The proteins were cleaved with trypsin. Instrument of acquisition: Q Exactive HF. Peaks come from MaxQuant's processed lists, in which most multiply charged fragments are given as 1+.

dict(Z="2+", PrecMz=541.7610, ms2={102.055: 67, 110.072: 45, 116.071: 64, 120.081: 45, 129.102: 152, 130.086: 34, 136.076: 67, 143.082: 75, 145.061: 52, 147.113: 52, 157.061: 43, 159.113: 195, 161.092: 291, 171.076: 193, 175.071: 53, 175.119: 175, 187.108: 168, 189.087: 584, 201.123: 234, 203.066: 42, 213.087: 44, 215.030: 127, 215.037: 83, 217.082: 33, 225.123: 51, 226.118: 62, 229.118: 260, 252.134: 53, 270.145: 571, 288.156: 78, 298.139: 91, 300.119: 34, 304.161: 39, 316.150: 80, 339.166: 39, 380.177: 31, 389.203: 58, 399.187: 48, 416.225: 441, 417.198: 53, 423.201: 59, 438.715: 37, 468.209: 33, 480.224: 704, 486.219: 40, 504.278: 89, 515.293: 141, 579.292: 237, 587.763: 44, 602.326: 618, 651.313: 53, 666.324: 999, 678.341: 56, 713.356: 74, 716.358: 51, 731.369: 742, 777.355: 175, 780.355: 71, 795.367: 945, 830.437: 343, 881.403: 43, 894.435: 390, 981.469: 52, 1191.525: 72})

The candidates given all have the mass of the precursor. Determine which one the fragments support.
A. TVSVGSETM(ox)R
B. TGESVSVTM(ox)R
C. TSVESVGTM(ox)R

TSVESVGTM(ox)R, option C. How many b and y ions match? 6 for A, 3 for B and 11 for C.

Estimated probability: 99%
Marked peaks:
- 175.119: y1
- 423.201: y3
- 480.224: y4
- 579.292: y5
- 666.324: y6
- 795.367: y7
- 894.435: y8
- 981.469: y9
- 189.087: b2
- 288.156: b3
- 417.198: b4
- 416.225: y4-64
- 515.293: y5-64
- 602.326: y6-64
- 731.369: y7-64
- 777.355: y7-18
- 830.437: y8-64
- 438.715: y8-18(2+)
- 171.076: b2-18
- 270.145: b3-18
- 399.187: b4-18
- 486.219: b5-18
- 161.092: a2
- 389.203: a4
- 159.113: internal SV-28
- 187.108: internal SV
- 201.123: internal VE-28
- 217.082: internal ES
- 229.118: internal VE
- 298.139: internal SVE-18
- 316.150: internal SVE
- 102.055: immonium E